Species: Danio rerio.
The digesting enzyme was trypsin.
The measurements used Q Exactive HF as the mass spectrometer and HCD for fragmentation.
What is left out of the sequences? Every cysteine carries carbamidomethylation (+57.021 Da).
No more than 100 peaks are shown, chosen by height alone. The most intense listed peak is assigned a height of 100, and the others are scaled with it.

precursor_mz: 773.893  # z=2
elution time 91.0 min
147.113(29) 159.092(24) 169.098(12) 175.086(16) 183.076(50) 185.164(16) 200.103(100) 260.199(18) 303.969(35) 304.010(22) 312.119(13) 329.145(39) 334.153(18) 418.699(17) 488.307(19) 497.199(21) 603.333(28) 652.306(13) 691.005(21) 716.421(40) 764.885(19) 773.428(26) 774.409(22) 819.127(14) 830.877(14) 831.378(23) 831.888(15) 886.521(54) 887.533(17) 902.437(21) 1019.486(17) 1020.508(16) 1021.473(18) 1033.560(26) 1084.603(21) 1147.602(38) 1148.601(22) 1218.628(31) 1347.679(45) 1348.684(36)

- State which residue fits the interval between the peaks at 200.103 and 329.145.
  A residue mass of 129.043, that of glutamate (E), matches the observed gap of 129.042.

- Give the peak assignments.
  147.113: y1
183.076: b2-NH3
200.103: b2
260.199: y2
312.119: b3-NH3
329.145: b3
488.307: y4
497.199: b5-NH3
603.333: y5
716.421: y6
764.885: p-H2O^2
886.521: y8
1033.560: y9
1147.602: y10
1148.601: y10+i
1218.628: y11
1347.679: y12
1348.684: y12+i

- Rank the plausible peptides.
  - AQEANM(ox)GLLDDLLK | 99%